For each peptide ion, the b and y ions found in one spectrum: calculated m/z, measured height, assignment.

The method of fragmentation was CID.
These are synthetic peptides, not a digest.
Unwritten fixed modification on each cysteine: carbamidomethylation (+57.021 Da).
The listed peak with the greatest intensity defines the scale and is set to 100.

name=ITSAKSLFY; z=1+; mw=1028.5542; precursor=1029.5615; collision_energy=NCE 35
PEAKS
373.21 = 3 (b4)
442.23 = 2 (y3)
501.30 = 8 (b5)
588.34 = 9 (b6)
657.36 = 7 (y5)
701.42 = 41 (b7)
728.40 = 4 (y6)
815.43 = 7 (y7)
848.49 = 100 (b8)
916.48 = 1 (y8)
END

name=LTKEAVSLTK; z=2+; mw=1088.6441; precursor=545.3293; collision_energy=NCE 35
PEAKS
215.14 = 6 (b2)
248.16 = 6 (y2)
343.23 = 5 (b3)
361.24 = 4 (y3)
438.26 = 100 (y8^2+)
448.28 = 20 (y4)
472.28 = 18 (b4)
488.79 = 43 (y9^2+)
618.38 = 33 (y6)
642.38 = 10 (b6)
729.41 = 8 (b7)
747.42 = 60 (y7)
842.50 = 5 (b8)
875.52 = 27 (y8)
943.55 = 6 (b9)
976.57 = 3 (y9)
END

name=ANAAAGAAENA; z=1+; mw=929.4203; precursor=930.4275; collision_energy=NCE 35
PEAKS
328.16 = 1 (b4)
399.20 = 3 (b5)
404.18 = 2 (y4)
456.22 = 3 (b6)
475.21 = 3 (y5)
527.26 = 26 (b7)
532.24 = 32 (y6)
598.29 = 36 (b8)
603.27 = 37 (y7)
674.31 = 22 (y8)
727.34 = 86 (b9)
745.35 = 21 (y9)
841.38 = 100 (b10)
859.39 = 2 (y10)
END

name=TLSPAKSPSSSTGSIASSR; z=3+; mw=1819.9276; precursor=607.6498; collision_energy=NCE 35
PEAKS
215.14 = 11 (b2)
262.15 = 2 (y2)
302.17 = 9 (b3)
349.18 = 9 (y3)
420.22 = 27 (y4)
470.26 = 1 (b5)
476.74 = 2 (y10^2+)
478.76 = 1 (b10^2+)
522.27 = 2 (b11^2+)
533.30 = 6 (y5)
568.78 = 1 (y12^2+)
572.80 = 5 (b12^2+)
598.36 = 7 (b6)
601.31 = 3 (b13^2+)
620.34 = 6 (y6)
644.82 = 5 (b14^2+)
677.36 = 13 (y7)
701.36 = 13 (b15^2+)
711.86 = 1 (y15^2+)
736.88 = 8 (b16^2+)
760.39 = 52 (y16^2+)
778.41 = 4 (y8)
780.40 = 3 (b17^2+)
803.91 = 100 (y17^2+)
865.44 = 1 (y9)
END

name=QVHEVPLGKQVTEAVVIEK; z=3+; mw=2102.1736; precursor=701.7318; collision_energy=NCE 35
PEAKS
228.13 = 2 (b2)
244.66 = 2 (y4^2+)
276.16 = 5 (y2)
294.19 = 1 (y5^2+)
329.71 = 2 (y6^2+)
365.19 = 2 (b3)
389.24 = 7 (y3)
402.22 = 1 (b7^2+)
444.76 = 2 (y8^2+)
488.31 = 11 (y4)
494.24 = 4 (b4)
558.81 = 13 (b10^2+)
587.38 = 10 (y5)
593.30 = 7 (b5)
608.35 = 9 (b11^2+)
622.37 = 4 (y11^2+)
650.88 = 14 (y12^2+)
658.41 = 22 (y6)
690.36 = 85 (b6)
723.39 = 3 (b13^2+)
755.95 = 100 (y14^2+)
758.91 = 2 (b14^2+)
787.46 = 16 (y7)
803.44 = 4 (b7)
805.48 = 30 (y15^2+)
808.44 = 4 (b15^2+)
857.98 = 7 (b16^2+)
860.46 = 6 (b8)
870.00 = 29 (y16^2+)
888.50 = 52 (y8)
914.52 = 5 (b17^2+)
938.53 = 75 (y17^2+)
979.04 = 4 (b18^2+)
987.57 = 25 (y9)
988.56 = 20 (b9)
1115.63 = 18 (y10)
1116.62 = 9 (b10)
END

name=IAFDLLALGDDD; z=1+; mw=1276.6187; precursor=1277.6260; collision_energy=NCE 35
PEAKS
447.22 = 4 (b4)
534.20 = 3 (y5)
560.31 = 14 (b5)
605.24 = 13 (y6)
673.39 = 25 (b6)
718.33 = 8 (y7)
744.43 = 100 (b7)
831.41 = 5 (y8)
857.51 = 86 (b8)
914.53 = 25 (b9)
946.44 = 2 (y9)
1029.56 = 23 (b10)
1093.50 = 8 (y10)
1144.59 = 34 (b11)
1164.54 = 1 (y11)
END

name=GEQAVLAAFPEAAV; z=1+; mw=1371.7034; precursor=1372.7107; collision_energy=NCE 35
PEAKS
485.24 = 1 (b5)
486.26 = 5 (y5)
633.32 = 12 (y6)
669.36 = 6 (b7)
704.36 = 3 (y7)
740.39 = 21 (b8)
775.40 = 5 (y8)
887.46 = 100 (b9)
888.48 = 10 (y9)
984.51 = 2 (b10)
1113.56 = 5 (b11)
1184.59 = 36 (b12)
1255.63 = 56 (b13)
END

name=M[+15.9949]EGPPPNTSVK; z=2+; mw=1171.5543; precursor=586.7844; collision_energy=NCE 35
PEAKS
246.18 = 2 (y2)
277.09 = 37 (b2)
333.21 = 6 (y3)
334.11 = 31 (b3)
431.16 = 2 (b4)
434.26 = 6 (y4)
448.75 = 15 (y9^2+)
528.21 = 3 (b5)
645.36 = 9 (y6)
739.31 = 3 (b7)
742.41 = 21 (y7)
839.46 = 100 (y8)
840.36 = 27 (b8)
896.48 = 80 (y9)
927.39 = 2 (b9)
1025.53 = 4 (y10)
1026.46 = 8 (b10)
END

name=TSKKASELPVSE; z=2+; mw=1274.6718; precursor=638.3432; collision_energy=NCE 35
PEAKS
189.09 = 1 (b2)
235.09 = 18 (y2)
317.18 = 3 (b3)
334.16 = 3 (y3)
423.24 = 1 (b8^2+)
431.21 = 58 (y4)
445.28 = 5 (b4)
471.77 = 7 (b9^2+)
480.26 = 2 (y9^2+)
516.31 = 13 (b5)
521.30 = 53 (b10^2+)
544.30 = 32 (y5)
564.82 = 34 (b11^2+)
587.82 = 7 (y11^2+)
603.35 = 9 (b6)
732.39 = 18 (b7)
760.37 = 3 (y7)
831.41 = 4 (y8)
845.47 = 100 (b8)
942.53 = 3 (b9)
959.50 = 8 (y9)
1041.59 = 23 (b10)
1087.60 = 2 (y10)
1128.63 = 1 (b11)
END

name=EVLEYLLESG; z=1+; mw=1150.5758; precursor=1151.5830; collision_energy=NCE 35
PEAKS
471.24 = 1 (b4)
518.28 = 1 (y5)
634.31 = 6 (b5)
747.39 = 27 (b6)
810.39 = 3 (y7)
860.48 = 45 (b7)
923.47 = 4 (y8)
989.52 = 100 (b8)
1076.55 = 97 (b9)
END

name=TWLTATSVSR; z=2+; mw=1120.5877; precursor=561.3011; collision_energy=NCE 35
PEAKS
175.12 = 2 (y1)
262.15 = 5 (y2)
288.13 = 58 (b2)
361.22 = 6 (y3)
401.22 = 20 (b3)
417.74 = 2 (y8^2+)
448.25 = 14 (y4)
502.27 = 13 (b4)
510.78 = 4 (y9^2+)
549.30 = 28 (y5)
573.30 = 5 (b5)
620.34 = 24 (y6)
674.35 = 6 (b6)
721.38 = 64 (y7)
761.38 = 3 (b7)
834.47 = 100 (y8)
860.45 = 3 (b8)
947.48 = 2 (b9)
END

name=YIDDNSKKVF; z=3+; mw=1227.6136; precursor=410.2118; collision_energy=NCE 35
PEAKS
166.09 = 1 (y1)
277.15 = 10 (b2)
361.71 = 5 (y6^2+)
419.23 = 3 (y7^2+)
476.74 = 100 (y8^2+)
532.27 = 1 (b9^2+)
533.28 = 23 (y9^2+)
END

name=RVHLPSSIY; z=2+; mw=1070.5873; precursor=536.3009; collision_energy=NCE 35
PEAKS
182.08 = 7 (y1)
253.66 = 4 (b4^2+)
256.18 = 2 (b2)
295.17 = 9 (y2)
302.19 = 2 (b5^2+)
345.71 = 15 (b6^2+)
389.22 = 63 (b7^2+)
393.24 = 20 (b3)
445.76 = 87 (b8^2+)
469.23 = 2 (y4)
506.32 = 100 (b4)
566.28 = 69 (y5)
603.37 = 4 (b5)
679.37 = 15 (y6)
690.40 = 9 (b6)
777.44 = 30 (b7)
816.43 = 4 (y7)
890.52 = 20 (b8)
END

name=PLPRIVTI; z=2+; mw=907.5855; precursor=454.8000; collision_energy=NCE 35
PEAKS
211.14 = 26 (b2)
233.15 = 10 (y2)
338.73 = 4 (b6^2+)
349.73 = 5 (y6^2+)
389.25 = 13 (b7^2+)
445.30 = 4 (y4)
577.38 = 2 (b5)
676.45 = 17 (b6)
698.46 = 100 (y6)
777.50 = 7 (b7)
811.54 = 1 (y7)
END